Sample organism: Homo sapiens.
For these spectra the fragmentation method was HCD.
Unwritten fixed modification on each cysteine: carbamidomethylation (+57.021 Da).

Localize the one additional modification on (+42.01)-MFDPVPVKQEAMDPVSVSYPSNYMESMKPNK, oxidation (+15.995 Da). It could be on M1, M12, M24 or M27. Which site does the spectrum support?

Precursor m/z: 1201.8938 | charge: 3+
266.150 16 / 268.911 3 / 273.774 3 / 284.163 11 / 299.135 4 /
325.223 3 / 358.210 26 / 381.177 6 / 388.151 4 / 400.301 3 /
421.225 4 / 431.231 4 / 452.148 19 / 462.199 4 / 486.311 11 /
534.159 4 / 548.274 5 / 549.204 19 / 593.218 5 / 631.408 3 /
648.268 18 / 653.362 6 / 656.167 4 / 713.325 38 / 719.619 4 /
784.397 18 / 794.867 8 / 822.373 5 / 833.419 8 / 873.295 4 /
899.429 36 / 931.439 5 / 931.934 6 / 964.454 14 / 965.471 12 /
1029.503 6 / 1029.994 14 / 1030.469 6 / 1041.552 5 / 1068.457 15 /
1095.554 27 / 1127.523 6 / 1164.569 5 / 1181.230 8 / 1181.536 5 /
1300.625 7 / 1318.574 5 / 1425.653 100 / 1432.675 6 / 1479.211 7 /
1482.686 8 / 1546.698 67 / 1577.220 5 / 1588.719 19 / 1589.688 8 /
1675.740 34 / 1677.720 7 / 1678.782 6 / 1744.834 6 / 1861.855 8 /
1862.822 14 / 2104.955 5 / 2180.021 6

site: M1 | peptide: (+42.01)-M(+15.99)FDPVPVKQEAMDPVSVSYPSNYMESMKPNK. Checked against b3 at 452.148, b4 at 549.204 and b5 at 648.268: M1 fits, no fit for M12. Putting the modification on M1 matches y12^2+ at 713.325, y12 at 1425.653 and b13 at 1546.698; putting it on M24 does not. The site that agrees with y12^2+ at 713.325, y12 at 1425.653 and b13 at 1546.698 is M1 and not M27.

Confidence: high, 99%
Assignments: y3 = 358.210, y4 = 486.311, y7 = 833.419, y8 = 964.454, y9 = 1127.523, y12 = 1425.653, y12^2+ = 713.325, y13 = 1588.719, y13^2+ = 794.867, y14 = 1675.740, y16 = 1861.855, y16^2+ = 931.439, y18^2+ = 1029.503, b3 = 452.148, b4 = 549.204, b5 = 648.268, b11 = 1300.625, b13 = 1546.698, b14^2+ = 822.373, b3-CH4SO = 388.151, internal-PVS-H2O = 266.150, internal-PVS = 284.163, internal-PSN = 299.135, internal-PVK = 325.223, internal-YPSN = 462.199, internal-PVKQEA = 653.362, y16^2+ iso1 = 931.934